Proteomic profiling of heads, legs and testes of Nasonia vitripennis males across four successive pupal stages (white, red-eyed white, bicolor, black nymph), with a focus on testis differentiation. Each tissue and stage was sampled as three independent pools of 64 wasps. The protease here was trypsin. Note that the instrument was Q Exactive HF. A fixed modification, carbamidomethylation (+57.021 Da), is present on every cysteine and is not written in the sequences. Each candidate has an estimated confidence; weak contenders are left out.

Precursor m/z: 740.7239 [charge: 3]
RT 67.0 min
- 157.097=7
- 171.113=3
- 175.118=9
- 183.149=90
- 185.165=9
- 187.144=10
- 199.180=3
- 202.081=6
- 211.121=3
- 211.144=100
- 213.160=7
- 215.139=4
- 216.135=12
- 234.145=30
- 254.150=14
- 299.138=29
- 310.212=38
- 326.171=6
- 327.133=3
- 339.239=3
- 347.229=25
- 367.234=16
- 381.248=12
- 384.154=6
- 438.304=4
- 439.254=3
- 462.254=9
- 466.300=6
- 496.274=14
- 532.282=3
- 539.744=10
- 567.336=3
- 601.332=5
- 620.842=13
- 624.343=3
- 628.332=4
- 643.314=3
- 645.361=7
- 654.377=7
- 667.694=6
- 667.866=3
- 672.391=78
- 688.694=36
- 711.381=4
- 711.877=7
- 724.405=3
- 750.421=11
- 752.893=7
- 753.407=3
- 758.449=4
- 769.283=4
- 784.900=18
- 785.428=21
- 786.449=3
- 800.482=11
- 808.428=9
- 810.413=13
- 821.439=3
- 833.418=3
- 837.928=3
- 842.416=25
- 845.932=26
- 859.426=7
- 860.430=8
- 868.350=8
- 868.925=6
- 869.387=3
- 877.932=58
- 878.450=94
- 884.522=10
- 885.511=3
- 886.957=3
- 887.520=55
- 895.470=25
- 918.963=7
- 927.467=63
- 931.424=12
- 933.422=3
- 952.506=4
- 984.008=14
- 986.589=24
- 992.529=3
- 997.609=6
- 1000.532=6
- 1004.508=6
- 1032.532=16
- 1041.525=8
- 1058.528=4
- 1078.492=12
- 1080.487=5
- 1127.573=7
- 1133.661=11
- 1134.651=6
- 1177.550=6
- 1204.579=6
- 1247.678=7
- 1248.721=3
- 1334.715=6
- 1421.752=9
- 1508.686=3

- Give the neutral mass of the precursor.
  In daltons, 2219.150, from (m/z − 1.00728) × 3.

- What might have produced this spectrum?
  GVPLVADM(ox)SSNFVSKPLDISK [almost certain]

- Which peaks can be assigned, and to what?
  234.145 -> y2, 347.229 -> y3, 462.254 -> y4, 672.391 -> y6, 800.482 -> y7, 887.520 -> y8, 986.589 -> y9, 1133.661 -> y10, 567.336 -> y10^2+, 1247.678 -> y11, 624.343 -> y11^2+, 1334.715 -> y12, 667.866 -> y12^2+, 1421.752 -> y13, 711.381 -> y13^2+, 784.900 -> y14^2+, 842.416 -> y15^2+, 877.932 -> y16^2+, 927.467 -> y17^2+, 984.008 -> y18^2+, 1032.532 -> y19^2+, 688.694 -> y19^3+, 157.097 -> b2, 254.150 -> b3, 367.234 -> b4, 466.300 -> b5, 216.135 -> y2-18, 654.377 -> y6-18, 810.413 -> y15-64^2+, 833.418 -> y15-18^2+, 845.932 -> y16-64^2+, 868.925 -> y16-18^2+, 895.470 -> y17-64^2+, 918.963 -> y17-17^2+, 1000.532 -> y19-64^2+, 339.239 -> a4, 438.304 -> a5, 310.212 -> int. VPL, 326.171 -> int. PLD, 381.248 -> int. PLVA, 439.254 -> int. PLDI, 496.274 -> int. PLVAD, 643.314 -> int. PLVADM(ox)